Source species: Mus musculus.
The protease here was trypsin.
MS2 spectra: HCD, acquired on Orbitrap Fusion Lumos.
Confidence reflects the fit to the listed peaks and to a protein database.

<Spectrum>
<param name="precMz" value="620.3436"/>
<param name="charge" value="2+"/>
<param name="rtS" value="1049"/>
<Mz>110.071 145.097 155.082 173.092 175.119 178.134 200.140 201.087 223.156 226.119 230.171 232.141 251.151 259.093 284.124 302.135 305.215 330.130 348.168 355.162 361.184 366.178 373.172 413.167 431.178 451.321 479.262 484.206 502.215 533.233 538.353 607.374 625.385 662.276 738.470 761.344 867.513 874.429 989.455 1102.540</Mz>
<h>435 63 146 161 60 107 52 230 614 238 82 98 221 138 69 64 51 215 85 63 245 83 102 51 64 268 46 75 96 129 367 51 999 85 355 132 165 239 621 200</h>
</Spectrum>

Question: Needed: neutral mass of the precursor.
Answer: 1238.673 Da, from (m/z − 1.00728) × 2.

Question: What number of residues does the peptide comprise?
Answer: The peptide has 9 residues.

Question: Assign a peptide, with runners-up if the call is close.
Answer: ATAEEISSK[TMTpro], probability 99%

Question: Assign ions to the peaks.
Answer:
| m/z | ion |
|---|---|
| 145.097 | a2 |
| 155.082 | b2-H2O |
| 173.092 | b2 |
| 201.087 | internal AE |
| 226.119 | b3-H2O |
| 259.093 | internal EE |
| 284.124 | internal TAE-H2O |
| 302.135 | internal TAE |
| 305.215 | whole tag |
| 330.130 | internal AEE |
| 355.162 | b4-H2O |
| 373.172 | b4 |
| 431.178 | internal TAEE |
| 451.321 | y1 |
| 484.206 | b5-H2O |
| 502.215 | b5 |
| 538.353 | y2 |
| 607.374 | y3-H2O |
| 625.385 | y3 |
| 738.470 | y4 |
| 867.513 | y5 |

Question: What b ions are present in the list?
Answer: b2, b4 and b5.

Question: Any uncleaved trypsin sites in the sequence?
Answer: None.